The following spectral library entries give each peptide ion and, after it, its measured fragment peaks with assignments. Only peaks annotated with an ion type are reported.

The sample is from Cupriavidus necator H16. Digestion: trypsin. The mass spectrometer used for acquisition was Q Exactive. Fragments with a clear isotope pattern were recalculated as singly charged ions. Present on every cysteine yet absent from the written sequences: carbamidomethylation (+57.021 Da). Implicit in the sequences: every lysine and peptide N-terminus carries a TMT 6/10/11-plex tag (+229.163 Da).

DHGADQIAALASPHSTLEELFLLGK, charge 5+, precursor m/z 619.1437
101.07:0.066 = Imm-Q
102.06:0.074 = Imm-E
110.07:0.041 = Imm-H
120.08:0.938 = Imm-F
230.17:0.226 = tag ion
235.12:0.040 = int. PH
345.20:0.037 = b1+
376.28:0.292 = y1+
433.30:1.000 = y2+
546.38:0.533 = y3+
659.47:0.091 = y4+
725.34:0.245 = b5+
825.41:0.125 = a6+
853.40:0.736 = b6+
938.49:0.120 = a7+
966.49:0.325 = b7+
1037.52:0.418 = b8+
1108.56:0.385 = b9+
1221.65:0.076 = b10+
1292.68:0.104 = b11+
1361.70:0.031 = b12-H2O+
1379.70:0.034 = b12+
1613.83:0.062 = b14+
1783.90:0.063 = b16-H2O+
1801.91:0.058 = b16+
1914.98:0.055 = b17+
2044.04:0.219 = b18+
2145.08:0.034 = a19+
2173.08:0.480 = b19+
Conf.: 99%